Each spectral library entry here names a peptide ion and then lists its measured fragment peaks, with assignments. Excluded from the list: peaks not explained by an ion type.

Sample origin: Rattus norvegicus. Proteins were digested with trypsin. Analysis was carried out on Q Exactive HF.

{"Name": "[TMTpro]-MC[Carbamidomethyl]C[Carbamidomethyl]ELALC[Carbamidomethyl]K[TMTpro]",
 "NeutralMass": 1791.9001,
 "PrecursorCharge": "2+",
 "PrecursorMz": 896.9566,
 "productMz": [305.2144, 408.2599, 436.2548, 451.3198, 596.2853, 611.3505, 724.4348, 728.3212, 756.3162, 795.4714, 857.3636, 885.3585, 908.5553, 970.4469, 998.4427, 1037.5988, 1041.4861, 1069.4802, 1154.5677, 1182.5638, 1197.6274, 1314.6005, 1342.5945, 1357.6598, 1792.9056],
 "height": [88, 45, 132, 122, 52, 208, 185, 30, 52, 188, 70, 253, 103, 63, 265, 41, 34, 380, 23, 217, 52, 28, 62, 90, 1000],
 "annotation": ["tag ion", "a1", "b1", "y1", "b2", "y2", "y3", "a3", "b3", "y4", "a4", "b4", "y5", "a5", "b5", "y6", "a6", "b6", "a7", "b7", "y7", "a8", "b8", "y8", "p"]}
Probability: 99%

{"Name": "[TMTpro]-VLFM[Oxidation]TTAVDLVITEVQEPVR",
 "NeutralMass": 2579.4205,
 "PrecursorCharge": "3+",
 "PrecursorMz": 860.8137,
 "productMz": [175.1190, 404.2830, 517.3671, 628.3422, 664.4357, 727.4106, 811.4709, 856.4520, 894.5087, 957.5004, 995.5561, 1013.5673, 1066.5930, 1070.5851, 1084.6039, 1169.6534, 1183.6719, 1282.7382, 1298.7004, 1397.7650],
 "height": [182, 160, 246, 180, 541, 361, 695, 370, 159, 779, 663, 192, 858, 1000, 338, 469, 240, 155, 276, 314],
 "annotation": ["y1", "b1", "b2", "y5", "b3", "y6", "b4", "y7", "b5-H2O", "y8", "b6-H2O", "b6", "b7-H2O", "y9", "b7", "y10", "b8", "y11", "b9", "y12"]}
Probability: 99%

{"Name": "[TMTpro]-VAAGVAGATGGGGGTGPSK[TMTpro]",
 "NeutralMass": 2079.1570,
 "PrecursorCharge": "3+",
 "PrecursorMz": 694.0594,
 "productMz": [305.2145, 404.2829, 451.3200, 475.3200, 538.3522, 546.3572, 603.3787, 635.4051, 674.4532, 692.4265, 702.4471, 773.4847, 793.4747, 830.5059, 832.4849, 850.4962, 901.5434, 907.5168, 964.5392, 984.5814, 1002.5911, 1021.5620, 1060.5684, 1078.5831, 1161.6189],
 "height": [189, 194, 503, 160, 270, 189, 709, 999, 131, 850, 1000, 878, 187, 717, 112, 132, 402, 99, 90, 88, 164, 97, 100, 146, 70],
 "annotation": ["tag ion", "b1", "y1", "b2", "y2", "b3", "b4", "y3", "a5", "y4", "b5", "b6", "y5", "b7", "y6-H2O", "y6", "b8", "y7", "y8", "b9-H2O", "b9", "y9", "y10-H2O", "y10", "y11-H2O"]}
Probability: 99%

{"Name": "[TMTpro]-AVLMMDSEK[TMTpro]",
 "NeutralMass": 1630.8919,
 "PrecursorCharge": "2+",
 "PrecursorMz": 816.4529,
 "productMz": [305.2144, 348.2567, 376.2515, 447.3249, 451.3199, 475.3199, 580.3617, 588.4040, 667.3947, 719.4448, 782.4215, 850.4852, 913.4617, 965.5117, 1044.5026, 1052.5433, 1157.5868, 1181.5872, 1256.6559, 1631.8950],
 "height": [120, 75, 259, 40, 163, 247, 50, 230, 228, 190, 121, 85, 149, 218, 163, 48, 136, 79, 89, 1000],
 "annotation": ["tag ion", "a1", "b1", "a2", "y1", "b2", "y2", "b3", "y3", "b4", "y4", "b5", "y5", "b6", "y6", "b7", "y7", "b8", "y8", "p"]}
Probability: 99%

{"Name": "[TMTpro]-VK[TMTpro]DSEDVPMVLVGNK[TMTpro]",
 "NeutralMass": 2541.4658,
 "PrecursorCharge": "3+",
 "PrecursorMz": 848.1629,
 "productMz": [229.1005, 305.2145, 328.1683, 451.3199, 565.3640, 622.3844, 721.4531, 834.5368, 933.6050, 951.6121, 1161.6989, 1167.6862, 1282.7141, 1353.7871, 1381.7827, 1478.8356, 1609.8748, 1680.9484, 1708.9431, 1822.0276],
 "height": [61, 79, 79, 156, 73, 424, 271, 188, 73, 119, 187, 52, 1000, 86, 703, 208, 424, 64, 280, 94],
 "annotation": ["int PM", "tag ion", "int VPM", "y1", "y2", "y3", "y4", "y5", "y6", "b3", "y8", "b5", "b6", "a7", "b7", "b8", "b9", "a10", "b10", "b11"]}
Probability: 99%